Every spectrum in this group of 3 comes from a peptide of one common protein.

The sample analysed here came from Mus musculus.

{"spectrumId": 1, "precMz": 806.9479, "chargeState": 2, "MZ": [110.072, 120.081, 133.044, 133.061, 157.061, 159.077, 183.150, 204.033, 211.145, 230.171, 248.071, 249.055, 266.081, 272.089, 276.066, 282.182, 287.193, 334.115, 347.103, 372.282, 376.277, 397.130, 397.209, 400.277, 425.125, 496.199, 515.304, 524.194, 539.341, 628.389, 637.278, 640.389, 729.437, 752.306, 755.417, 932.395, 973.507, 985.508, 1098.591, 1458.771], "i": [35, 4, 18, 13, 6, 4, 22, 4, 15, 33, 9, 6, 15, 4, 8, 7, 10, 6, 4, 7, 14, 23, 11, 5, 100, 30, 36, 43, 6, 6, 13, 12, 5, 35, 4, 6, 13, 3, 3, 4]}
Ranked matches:
1. (tmt)-GLN(deam)LTEDTYK(tmt)	very high
Labelled peaks:
230.17,tag ion
287.19,b1
372.28,a2
376.28,y1
400.28,b2
515.30,b3
539.34,y2
628.39,b4
640.39,y3
729.44,b5
755.42,y4
973.51,b7
985.51,y6
1098.59,y7

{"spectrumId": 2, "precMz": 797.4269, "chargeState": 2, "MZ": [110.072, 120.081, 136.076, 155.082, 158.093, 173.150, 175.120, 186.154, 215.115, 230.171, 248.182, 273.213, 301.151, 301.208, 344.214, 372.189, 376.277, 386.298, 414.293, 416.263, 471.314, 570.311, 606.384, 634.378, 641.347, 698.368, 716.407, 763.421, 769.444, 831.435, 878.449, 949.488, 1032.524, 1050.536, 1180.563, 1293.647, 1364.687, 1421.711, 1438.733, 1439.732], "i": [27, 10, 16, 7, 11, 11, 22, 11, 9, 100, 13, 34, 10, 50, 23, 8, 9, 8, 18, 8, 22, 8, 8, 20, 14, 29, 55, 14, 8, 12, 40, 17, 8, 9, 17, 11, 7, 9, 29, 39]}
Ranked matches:
1. (tmt)-ALGYEN(deam)ATQALGR	very high
Labelled peaks:
136.08,Y immonium
158.09,y1-NH3
175.12,y1
215.12,y2-NH3
230.17,tag ion
273.21,a1
301.15,internal ATQ
301.21,b1
372.19,internal ATQA
386.30,a2
414.29,b2
416.26,y4
471.31,b3
606.38,a4
634.38,b4
716.41,y7
763.42,b5
831.44,y8
878.45,b6
949.49,b7
1032.52,b8-H2O
1050.54,b8
1180.56,y11
1293.65,y12

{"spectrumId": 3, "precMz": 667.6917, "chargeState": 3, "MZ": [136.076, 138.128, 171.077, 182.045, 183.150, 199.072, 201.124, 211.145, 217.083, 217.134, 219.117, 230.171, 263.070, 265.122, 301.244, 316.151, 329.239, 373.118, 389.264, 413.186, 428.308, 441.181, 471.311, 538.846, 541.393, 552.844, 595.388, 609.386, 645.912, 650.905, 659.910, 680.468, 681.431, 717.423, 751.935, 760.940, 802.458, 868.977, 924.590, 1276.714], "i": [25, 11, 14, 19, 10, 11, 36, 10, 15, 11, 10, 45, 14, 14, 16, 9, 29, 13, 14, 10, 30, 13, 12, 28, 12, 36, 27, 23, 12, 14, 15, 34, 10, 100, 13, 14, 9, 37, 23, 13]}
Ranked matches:
1. (tmt)-VVIRPFYLTN(deam)STDM(ox)V	very high
Labelled peaks:
136.08,Y immonium
199.07,internal TN(deam)-H2O
201.12,y2-CH4SO
217.08,internal TN(deam)
230.17,tag ion
263.07,internal DM(ox)
265.12,y2
301.24,a1
316.15,y3-CH4SO
329.24,b1
389.26,b5-NH3 2+
428.31,b2
471.31,b6 2+
541.39,b3
552.84,b7 2+
609.39,b8 2+
650.91,b9-H2O 2+
659.91,b9 2+
680.47,b4-NH3
717.42,b10 2+
751.94,b11-H2O 2+
760.94,b11 2+
802.46,b12-H2O 2+
868.98,b13 2+
924.59,b6-NH3

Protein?
Galectin-3-binding protein (Lgals3bp, Q07797).

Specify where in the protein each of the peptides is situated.
ALGYENATQALGR (64-76), GLNLTEDTYK (396-405), VVIRPFYLTNSTDMV (563-577).

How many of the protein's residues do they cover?
38 of its 577 residues (7%).